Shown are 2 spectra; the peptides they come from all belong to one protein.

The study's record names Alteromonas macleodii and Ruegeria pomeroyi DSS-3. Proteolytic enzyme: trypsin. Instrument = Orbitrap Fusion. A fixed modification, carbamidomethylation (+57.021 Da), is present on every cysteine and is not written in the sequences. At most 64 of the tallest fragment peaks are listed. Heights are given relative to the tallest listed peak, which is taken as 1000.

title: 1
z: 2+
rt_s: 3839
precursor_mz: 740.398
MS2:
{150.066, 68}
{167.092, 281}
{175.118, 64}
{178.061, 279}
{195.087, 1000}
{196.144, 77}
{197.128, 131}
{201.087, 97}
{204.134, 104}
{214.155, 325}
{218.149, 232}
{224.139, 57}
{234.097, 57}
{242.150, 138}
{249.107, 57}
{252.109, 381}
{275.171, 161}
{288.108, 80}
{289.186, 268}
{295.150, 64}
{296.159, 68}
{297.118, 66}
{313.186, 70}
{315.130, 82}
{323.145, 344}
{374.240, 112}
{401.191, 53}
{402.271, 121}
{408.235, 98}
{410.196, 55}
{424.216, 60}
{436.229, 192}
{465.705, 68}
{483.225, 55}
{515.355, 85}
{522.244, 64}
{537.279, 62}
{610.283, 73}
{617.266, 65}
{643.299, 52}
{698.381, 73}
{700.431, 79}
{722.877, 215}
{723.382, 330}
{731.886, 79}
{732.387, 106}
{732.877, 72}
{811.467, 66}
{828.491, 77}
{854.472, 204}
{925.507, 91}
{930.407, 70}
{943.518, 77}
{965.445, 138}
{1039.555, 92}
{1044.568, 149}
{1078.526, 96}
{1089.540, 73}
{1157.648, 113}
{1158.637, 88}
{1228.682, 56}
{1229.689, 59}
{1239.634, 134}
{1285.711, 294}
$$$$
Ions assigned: {"b2": 195.09, "b3": 252.11, "b4": 323.15, "int. QL-28": 214.16, "y13": 1285.71, "a2": 167.09, "y3": 289.19, "y2": 218.15, "b5": 436.23, "y10": 1044.57, "b10": 965.45, "int. QL": 242.15, "y4": 402.27, "y11": 1157.65, "prec-17(2+) isotope": 732.39, "a5": 408.24, "b11": 1078.53, "y9-18": 925.51, "y5": 515.36, "y7": 700.43, "prec-17(2+)": 731.89, "y8": 828.49, "y9": 943.52, "y8-17": 811.47, "a4": 295.15, "b6": 537.28, "y12 isotope": 1229.69, "b3-18": 234.10, "y12": 1228.68, "b10(2+)": 483.23}
Candidate peptides:
1) GHGALTDQGQLLAAK: confident, 99%

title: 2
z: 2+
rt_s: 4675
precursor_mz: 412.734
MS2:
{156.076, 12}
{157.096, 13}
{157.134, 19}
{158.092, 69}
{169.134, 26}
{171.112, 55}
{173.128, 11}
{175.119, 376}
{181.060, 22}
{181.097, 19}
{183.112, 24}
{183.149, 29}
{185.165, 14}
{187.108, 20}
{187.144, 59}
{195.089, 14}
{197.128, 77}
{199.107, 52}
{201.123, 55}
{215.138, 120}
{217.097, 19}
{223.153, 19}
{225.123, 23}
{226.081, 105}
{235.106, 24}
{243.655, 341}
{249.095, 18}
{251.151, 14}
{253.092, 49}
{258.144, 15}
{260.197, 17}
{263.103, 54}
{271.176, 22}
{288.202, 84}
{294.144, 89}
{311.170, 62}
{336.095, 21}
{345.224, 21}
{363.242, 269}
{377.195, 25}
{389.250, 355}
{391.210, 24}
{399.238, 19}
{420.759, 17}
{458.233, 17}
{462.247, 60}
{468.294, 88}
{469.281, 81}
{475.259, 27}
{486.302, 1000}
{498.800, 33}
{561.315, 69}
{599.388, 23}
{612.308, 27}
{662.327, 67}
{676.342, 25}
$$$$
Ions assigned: {"y4": 486.30, "y1": 175.12, "y3": 389.25, "y4(2+)": 243.66, "int. TL": 215.14, "b2": 226.08, "y4-18": 468.29, "y2": 288.20, "y4-17": 469.28, "int. TL-18": 197.13, "y1-17": 158.09, "a3": 311.17, "int. TL-28": 187.14, "int. PT-28": 171.11, "int. PT": 199.11, "y5": 599.39, "y2-17": 271.18, "int. PT-18": 181.10}
Candidate peptides:
1) (-17.03)-QNLPTLR: confident, 99%

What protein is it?
Transketolase (tkt, Q5LSA3, Ruegeria pomeroyi).

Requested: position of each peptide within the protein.
GHGALTDQGQLLAAK (264-278), QNLPTLR (524-530).

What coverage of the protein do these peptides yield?
Coverage by residue: 22 of 673 (3%).